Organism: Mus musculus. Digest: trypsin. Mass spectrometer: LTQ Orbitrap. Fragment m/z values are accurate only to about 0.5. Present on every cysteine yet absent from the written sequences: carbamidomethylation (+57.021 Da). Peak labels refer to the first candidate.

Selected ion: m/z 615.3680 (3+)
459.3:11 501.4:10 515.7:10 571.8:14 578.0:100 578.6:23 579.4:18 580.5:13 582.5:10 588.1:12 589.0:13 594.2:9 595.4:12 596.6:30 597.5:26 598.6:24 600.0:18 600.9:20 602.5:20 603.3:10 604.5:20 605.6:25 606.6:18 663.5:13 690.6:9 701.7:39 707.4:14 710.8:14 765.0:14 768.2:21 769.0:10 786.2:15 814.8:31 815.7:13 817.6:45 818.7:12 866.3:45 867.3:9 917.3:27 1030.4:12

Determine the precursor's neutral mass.
Subtract 1.00728 from the m/z and multiply the result by 3: 1843.082 Da.

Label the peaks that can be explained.
501.4 y4+; 578.0 y15+++; 578.6 y10++; 701.7 y6+; 710.8 y12++; 768.2 y13++; 814.8 y7+; 815.7 y7+ isotope; 817.6 y14++; 866.3 y15++

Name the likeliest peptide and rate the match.
- IPVDTYNNILTVLKLK | 99%

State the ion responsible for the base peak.
Identity of m/z 578.0: y15+++ - the last 15 residues (PVDTYNNILTVLKLK), charge 3+.

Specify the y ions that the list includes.
y4, y6, y7, y10, y12, y13, y14 and y15.

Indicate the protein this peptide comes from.
Vacuolar protein sorting-associated protein 35 (Vps35, Q9EQH3), residues 404 to 419.

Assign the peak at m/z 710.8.
Ion: y12++. m/z: 710.8. Corresponds to the last 12 residues (TYNNILTVLKLK), charge 2+.